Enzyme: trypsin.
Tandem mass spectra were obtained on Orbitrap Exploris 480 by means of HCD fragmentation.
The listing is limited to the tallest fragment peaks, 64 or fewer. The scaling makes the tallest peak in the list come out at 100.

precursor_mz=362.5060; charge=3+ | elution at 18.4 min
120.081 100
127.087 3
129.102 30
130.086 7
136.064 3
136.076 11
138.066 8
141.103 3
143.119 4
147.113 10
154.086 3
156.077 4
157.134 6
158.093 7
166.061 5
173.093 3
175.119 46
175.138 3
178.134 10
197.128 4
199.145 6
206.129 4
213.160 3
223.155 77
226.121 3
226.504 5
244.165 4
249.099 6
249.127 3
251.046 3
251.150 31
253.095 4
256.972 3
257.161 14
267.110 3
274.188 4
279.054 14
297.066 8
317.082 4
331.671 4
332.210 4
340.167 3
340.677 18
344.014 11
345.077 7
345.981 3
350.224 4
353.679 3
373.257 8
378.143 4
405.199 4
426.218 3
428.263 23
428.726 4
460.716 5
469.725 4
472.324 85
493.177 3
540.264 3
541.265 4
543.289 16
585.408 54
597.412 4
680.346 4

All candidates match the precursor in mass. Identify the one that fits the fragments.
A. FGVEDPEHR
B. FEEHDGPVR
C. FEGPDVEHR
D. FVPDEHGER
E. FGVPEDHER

It's B: FEEHDGPVR.

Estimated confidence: almost certain
Annotation: {"120.081": "imm(F)", "158.093": "y1-NH3", "175.119": "y1", "249.127": "a2", "257.161": "y2-NH3", "274.188": "y2", "331.671": "y6-H2O^2", "340.677": "y6^2", "405.199": "y7^2", "428.263": "y4", "460.716": "y8-H2O^2", "469.725": "y8^2", "543.289": "y5", "680.346": "y6"}